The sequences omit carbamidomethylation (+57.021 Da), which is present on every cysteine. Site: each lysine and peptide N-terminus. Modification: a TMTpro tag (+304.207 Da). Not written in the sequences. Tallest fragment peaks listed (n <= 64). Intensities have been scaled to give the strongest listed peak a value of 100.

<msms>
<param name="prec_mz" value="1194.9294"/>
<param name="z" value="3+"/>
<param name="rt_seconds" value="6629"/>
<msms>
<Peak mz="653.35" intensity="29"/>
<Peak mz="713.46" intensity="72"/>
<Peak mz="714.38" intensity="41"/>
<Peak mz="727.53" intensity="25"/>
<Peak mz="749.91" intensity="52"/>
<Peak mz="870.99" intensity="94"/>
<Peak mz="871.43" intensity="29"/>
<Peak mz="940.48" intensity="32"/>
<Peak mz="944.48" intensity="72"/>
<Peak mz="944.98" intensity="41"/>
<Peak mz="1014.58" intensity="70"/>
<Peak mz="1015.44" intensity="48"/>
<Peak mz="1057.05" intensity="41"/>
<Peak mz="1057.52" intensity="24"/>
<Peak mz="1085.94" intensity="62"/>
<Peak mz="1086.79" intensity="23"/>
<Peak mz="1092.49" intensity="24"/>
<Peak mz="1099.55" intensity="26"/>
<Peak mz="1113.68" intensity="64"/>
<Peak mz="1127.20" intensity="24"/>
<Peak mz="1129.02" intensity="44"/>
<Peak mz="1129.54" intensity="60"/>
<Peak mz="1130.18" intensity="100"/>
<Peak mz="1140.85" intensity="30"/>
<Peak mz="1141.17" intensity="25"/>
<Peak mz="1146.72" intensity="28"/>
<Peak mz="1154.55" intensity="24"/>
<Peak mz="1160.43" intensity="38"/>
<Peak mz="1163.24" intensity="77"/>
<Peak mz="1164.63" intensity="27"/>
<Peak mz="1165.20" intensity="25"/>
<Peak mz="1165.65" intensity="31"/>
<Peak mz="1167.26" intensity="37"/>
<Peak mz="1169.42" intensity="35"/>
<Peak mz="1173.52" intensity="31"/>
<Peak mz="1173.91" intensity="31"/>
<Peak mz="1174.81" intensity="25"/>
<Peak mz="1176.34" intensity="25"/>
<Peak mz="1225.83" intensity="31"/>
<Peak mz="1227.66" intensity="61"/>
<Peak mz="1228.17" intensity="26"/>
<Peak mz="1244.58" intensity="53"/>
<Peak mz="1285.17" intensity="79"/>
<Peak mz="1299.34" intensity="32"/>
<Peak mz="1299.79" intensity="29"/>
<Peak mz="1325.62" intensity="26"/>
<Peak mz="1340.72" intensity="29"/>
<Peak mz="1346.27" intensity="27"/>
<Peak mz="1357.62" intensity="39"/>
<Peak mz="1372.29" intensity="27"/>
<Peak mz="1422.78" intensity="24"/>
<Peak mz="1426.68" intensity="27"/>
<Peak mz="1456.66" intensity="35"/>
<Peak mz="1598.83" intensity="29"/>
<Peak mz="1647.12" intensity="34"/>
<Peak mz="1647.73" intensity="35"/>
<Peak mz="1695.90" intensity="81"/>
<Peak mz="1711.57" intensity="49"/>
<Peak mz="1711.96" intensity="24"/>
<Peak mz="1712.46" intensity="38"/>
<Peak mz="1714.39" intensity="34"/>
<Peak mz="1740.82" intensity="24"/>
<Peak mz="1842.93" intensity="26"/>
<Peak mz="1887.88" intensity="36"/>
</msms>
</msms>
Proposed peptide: QFRPPMGGYCIEFPAGLIDDGETPEAAALR 90%
Formula: C153[13C]7H245N39[15N]2O48S2
Calculated monoisotopic mass: 3581.7608 Da
Mass error: +1.6 ppm
Bonds covered: 10 of 29
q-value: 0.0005
Fragment matches: 727.53 (y7) | 749.91 (b10 2+) | 870.99 (b12 2+) | 944.48 (b13 2+) | 1014.58 (y10) | 1015.44 (y10 isotope) | 1057.05 (b16 2+) | 1113.68 (b17 2+) | 1129.54 (y11) | 1227.66 (b19 2+) | 1244.58 (y12) | 1285.17 (b20 2+) | 1340.72 (y13-NH3) | 1357.62 (y13) | 1598.83 (y16) | 1695.90 (y17) | 1740.82 (b12) | 1842.93 (y18) | 1887.88 (b13)

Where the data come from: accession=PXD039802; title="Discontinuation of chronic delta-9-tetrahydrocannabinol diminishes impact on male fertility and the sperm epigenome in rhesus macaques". Biological source: Macaca mulatta. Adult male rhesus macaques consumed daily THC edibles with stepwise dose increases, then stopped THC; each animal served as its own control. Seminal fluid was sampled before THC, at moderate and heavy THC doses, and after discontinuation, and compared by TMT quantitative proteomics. Recorded for this sample: run type: fraction series; material: seminal fluid; mixed conditions: pre-THC, moderate THC, heavy THC and post-discontinuation samples plus pooled reference. Enzyme: trypsin. These spectra were measured on Orbitrap Fusion. Fragments were measured at unit resolution, so match them within 0.5 m/z.